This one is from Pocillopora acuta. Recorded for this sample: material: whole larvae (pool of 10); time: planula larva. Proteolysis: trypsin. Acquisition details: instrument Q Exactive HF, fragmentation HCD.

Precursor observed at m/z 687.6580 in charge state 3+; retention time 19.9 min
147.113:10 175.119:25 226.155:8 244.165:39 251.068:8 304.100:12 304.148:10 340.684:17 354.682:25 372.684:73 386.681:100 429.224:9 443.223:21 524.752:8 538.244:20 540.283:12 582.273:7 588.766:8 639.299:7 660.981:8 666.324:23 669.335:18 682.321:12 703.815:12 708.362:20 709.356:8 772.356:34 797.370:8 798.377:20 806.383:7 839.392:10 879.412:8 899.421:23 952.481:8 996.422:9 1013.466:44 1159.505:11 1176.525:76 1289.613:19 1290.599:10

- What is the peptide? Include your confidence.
  M[Oxidation]RFSPHIYNTEEHIDR, 99%

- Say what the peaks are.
  386.68,b6(2+)
1176.53,y9
1013.47,y8
772.36,b6
175.12,y1
666.32,prec-CH4SO(3+)
899.42,y7
443.22,b7(2+)
798.38,y6
538.24,b4
708.36,b6-CH4SO
1289.61,y10
669.34,y5
540.28,y4
1159.51,y9-NH3
304.15,b2
524.75,b8(2+)
797.37,y13-NH3(2+)
588.77,y9(2+)
879.41,y14(2+)

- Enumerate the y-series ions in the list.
  y1, y4, y5, y6, y7, y8, y9, y10 and y14.

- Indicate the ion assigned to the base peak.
  m/z 386.681 is b6(2+): the first 6 residues (MRFSPH), charge 2+.